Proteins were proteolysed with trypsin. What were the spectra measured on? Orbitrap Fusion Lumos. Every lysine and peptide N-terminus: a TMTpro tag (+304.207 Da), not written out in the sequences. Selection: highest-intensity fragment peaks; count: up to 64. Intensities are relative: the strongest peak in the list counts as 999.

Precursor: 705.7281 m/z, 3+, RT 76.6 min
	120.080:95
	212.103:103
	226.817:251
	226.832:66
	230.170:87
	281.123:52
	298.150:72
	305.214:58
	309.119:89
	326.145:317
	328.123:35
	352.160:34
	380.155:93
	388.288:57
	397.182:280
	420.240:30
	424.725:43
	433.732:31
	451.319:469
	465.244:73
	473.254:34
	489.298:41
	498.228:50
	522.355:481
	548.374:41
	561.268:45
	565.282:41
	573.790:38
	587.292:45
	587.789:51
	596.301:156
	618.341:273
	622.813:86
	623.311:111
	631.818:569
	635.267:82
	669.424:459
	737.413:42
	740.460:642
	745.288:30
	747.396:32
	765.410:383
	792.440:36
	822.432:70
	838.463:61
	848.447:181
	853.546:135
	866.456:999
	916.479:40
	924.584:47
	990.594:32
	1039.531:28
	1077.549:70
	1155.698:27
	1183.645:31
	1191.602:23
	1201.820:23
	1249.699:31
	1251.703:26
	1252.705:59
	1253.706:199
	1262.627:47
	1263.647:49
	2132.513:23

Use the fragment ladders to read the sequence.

The 3+ precursor at m/z 705.7281 corresponds to a neutral mass of 2114.162 Da.

y fragments, read from the C-terminus, starting with one water and one proton (19.018):
y1 451.319: +432.301 = K(+304.21)
y2 522.355: +71.036 = A
y3 669.424: +147.069 = F
y4 740.460: +71.036 = A
y5 853.546: +113.086 = L/I
y6 924.584: +71.038 = A
Remaining mass between the last y ion and MH+: 1190.59 = unidentified residues

b series (read from the N-terminus; start 1.007, a proton):
b2 489.298: +488.291 = perhaps P + S, after taking off the terminal +304.21 (order unknown)
b3 618.341: +129.043 = E
b4 765.410: +147.069 = F
b5 866.456: +101.046 = T
b7 1077.549: +211.093 = perhaps N + P (order unknown)
b8 1191.602: +114.053 = N
b9 1262.627: +71.025 = A

That gives [488.291 Da]EFT[211.093 Da]NALAFAK; these steps do not settle the rest. Each L may be isoleucine.

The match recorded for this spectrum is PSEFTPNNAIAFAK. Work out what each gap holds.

488.291 = [TMTpro]-PS (calculated 488.292)
211.093 = PN (calculated 211.096)
Total: 2114.166 Da calculated, 2114.162 Da from the precursor.

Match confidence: 99%
Peak annotations:
mz,ion
120.080,imm. F
212.103,int(PN)
305.214,whole tag
326.145,int(PNN)
397.182,int(PNNA)
451.319,y1
489.298,b2
522.355,y2
618.341,b3
669.424,y3
737.413,a4
740.460,y4
747.396,b4-H2O
765.410,b4
838.463,a5
848.447,b5-H2O
853.546,y5
866.456,b5
924.584,y6
1077.549,b7
1191.602,b8
1262.627,b9